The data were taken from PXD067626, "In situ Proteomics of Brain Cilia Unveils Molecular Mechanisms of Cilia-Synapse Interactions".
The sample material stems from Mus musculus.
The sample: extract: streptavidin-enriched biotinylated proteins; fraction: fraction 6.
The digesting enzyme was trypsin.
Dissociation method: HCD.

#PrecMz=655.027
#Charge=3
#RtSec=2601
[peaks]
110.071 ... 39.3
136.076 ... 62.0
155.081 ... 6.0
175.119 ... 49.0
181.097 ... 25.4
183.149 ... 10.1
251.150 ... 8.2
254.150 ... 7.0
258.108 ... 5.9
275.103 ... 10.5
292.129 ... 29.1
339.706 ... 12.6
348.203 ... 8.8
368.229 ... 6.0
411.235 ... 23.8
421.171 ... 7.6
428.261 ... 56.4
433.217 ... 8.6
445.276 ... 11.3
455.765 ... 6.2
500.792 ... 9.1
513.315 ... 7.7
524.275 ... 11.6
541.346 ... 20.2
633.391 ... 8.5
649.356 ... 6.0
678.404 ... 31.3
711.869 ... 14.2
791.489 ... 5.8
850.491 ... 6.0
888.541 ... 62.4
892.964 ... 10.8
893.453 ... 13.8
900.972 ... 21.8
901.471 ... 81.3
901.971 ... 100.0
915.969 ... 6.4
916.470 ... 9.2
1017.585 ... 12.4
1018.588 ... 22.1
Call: (+304.21)-LSQYQEPIHLPGVR with a sodium ion in place of a proton (+21.982 Da); the site is not settled
Confidence: 0.90
Protein: Propionyl-CoA carboxylase alpha chain, mitochondrial (Pcca, Q91ZA3) | Protein positions: 413-426 | Measured neutral mass: 1962.059 Da
Fragment annotation:
m/z 175.119: y1
m/z 428.261: y4
m/z 541.346: y5
m/z 678.404: y6
m/z 339.706: y6(2+)
m/z 791.489: y7
m/z 888.541: y8
m/z 633.391: b3
m/z 711.869: b9(2+)
m/z 411.235: y4-NH3
m/z 649.356: precursor-NH3(3+)
m/z 155.081: int. PG
m/z 251.150: int. IH
m/z 254.150: int. PGV
m/z 292.129: int. QY
m/z 348.203: int. PIH
m/z 110.071: imm H
m/z 136.076: imm Y